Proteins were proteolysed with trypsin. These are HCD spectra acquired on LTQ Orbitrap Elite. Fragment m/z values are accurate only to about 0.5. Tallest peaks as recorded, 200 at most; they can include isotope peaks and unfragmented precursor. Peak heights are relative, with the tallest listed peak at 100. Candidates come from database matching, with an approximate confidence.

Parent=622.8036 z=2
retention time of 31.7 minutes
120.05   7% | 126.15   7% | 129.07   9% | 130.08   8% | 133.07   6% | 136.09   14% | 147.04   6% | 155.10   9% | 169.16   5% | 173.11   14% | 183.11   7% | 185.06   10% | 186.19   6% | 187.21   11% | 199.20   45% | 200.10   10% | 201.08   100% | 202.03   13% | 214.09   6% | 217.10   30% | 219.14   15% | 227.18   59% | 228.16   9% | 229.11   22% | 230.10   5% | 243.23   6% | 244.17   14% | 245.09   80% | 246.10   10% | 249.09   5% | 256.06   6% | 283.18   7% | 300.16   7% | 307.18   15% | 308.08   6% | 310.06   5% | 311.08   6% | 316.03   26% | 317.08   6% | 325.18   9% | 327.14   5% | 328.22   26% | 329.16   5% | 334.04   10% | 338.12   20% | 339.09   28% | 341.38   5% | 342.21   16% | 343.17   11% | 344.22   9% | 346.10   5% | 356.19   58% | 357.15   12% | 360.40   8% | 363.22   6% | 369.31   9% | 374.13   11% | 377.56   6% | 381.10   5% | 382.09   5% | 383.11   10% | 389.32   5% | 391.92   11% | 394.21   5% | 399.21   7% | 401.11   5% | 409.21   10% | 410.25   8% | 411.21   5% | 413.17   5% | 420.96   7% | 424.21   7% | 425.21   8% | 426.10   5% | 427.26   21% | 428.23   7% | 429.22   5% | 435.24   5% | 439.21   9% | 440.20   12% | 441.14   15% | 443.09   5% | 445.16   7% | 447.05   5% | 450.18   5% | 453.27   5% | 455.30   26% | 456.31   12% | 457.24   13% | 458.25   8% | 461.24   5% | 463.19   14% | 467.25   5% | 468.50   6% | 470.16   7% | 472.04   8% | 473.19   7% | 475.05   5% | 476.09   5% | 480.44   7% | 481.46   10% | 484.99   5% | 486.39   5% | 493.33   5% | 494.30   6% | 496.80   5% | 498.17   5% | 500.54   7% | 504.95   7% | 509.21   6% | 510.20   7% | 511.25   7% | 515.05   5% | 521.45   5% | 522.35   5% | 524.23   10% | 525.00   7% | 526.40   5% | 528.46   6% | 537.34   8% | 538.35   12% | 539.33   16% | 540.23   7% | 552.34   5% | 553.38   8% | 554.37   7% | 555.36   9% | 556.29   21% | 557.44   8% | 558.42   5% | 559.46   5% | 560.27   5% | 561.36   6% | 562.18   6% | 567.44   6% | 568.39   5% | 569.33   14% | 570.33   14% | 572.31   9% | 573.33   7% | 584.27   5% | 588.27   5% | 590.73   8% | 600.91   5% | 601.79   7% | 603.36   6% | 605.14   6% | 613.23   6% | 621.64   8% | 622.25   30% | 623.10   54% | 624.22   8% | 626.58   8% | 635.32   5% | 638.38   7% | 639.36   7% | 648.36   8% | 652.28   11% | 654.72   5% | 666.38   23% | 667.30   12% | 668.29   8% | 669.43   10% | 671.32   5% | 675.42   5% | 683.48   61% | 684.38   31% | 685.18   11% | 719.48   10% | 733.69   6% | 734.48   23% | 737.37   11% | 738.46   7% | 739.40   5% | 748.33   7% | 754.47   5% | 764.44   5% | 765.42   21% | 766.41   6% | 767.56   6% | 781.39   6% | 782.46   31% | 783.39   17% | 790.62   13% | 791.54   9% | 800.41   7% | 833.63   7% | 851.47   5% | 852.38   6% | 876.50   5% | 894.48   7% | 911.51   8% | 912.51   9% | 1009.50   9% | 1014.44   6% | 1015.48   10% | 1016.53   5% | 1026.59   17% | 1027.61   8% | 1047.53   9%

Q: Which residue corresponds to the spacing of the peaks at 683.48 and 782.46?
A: Gap of 98.98 observed, consistent with residue mass 99.07 for valine (V).

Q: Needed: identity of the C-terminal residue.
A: It is alanine (A).

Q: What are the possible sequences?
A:
- IIEVNNVEDEA (confidence 0.99)

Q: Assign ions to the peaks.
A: a2 199.20 | y2-H2O 201.08 | y2 219.14 | b2 227.18 | a3 328.22 | y3 334.04 | b3 356.19 | b3 iso1 357.15 | a4 427.26 | y4-H2O 445.16 | b4 455.30 | y4 463.19 | b5-NH3 552.34 | b5 569.33 | b6-NH3 666.38 | b6-NH3 iso1 667.30 | b6 683.48 | b6 iso1 684.38 | b7-H2O 764.44 | b7-NH3 765.42 | b7-NH3 iso1 766.41 | b7 782.46 | b7 iso1 783.39 | b8-NH3 894.48 | b8 911.51 | b9-NH3 1009.50 | b9 1026.59 | b9 iso1 1027.61

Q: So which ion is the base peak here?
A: m/z 201.08 represents y2-H2O, namely the last 2 residues (EA), charge 1+ after loss of water.

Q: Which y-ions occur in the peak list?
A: y2, y3 and y4.